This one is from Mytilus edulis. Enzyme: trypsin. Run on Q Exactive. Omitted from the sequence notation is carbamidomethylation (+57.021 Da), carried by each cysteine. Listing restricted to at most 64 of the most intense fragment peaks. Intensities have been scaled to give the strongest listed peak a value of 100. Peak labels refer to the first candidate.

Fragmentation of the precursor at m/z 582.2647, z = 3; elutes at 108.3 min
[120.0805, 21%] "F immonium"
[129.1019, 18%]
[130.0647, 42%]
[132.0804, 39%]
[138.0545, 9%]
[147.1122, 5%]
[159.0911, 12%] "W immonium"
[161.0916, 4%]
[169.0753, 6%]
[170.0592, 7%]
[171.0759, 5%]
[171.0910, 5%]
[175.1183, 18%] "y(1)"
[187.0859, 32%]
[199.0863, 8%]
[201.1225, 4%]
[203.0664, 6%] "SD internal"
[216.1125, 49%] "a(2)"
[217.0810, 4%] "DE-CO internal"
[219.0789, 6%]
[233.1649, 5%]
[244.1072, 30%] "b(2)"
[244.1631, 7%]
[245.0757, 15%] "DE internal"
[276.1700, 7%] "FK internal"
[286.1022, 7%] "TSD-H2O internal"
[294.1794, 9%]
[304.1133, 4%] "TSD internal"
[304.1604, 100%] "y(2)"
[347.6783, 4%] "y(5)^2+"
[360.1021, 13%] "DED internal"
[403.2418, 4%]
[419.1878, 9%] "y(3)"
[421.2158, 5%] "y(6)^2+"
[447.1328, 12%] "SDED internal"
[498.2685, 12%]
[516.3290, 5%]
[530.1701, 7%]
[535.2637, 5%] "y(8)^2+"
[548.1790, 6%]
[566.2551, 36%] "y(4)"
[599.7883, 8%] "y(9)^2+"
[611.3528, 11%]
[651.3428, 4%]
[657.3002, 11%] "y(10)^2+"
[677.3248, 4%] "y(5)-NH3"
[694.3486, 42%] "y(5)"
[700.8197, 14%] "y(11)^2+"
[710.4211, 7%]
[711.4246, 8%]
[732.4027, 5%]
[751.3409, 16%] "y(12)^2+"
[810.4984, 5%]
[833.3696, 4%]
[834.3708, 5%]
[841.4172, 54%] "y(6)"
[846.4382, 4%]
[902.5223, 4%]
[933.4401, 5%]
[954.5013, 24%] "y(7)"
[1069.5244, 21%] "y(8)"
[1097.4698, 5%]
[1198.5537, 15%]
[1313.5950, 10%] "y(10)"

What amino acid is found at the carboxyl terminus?
Arginine, symbol R.

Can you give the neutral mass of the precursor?
Multiplying (m/z − 1.00728) by 3 gives a neutral mass of 1743.772 Da.

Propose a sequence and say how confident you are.
GWTSDEDLFKFDER (near certain, 98%)
Probably co-isolated: AM[+15.9949]IEKDEVVVIGFFK, charge 3, m/z 580.98; its peaks: y(1) 147.1122, b(2) 219.0789, y(2) 294.1794, y(4) 498.2685, y(5) 611.3528, y(6) 710.4211, b(7) 833.3696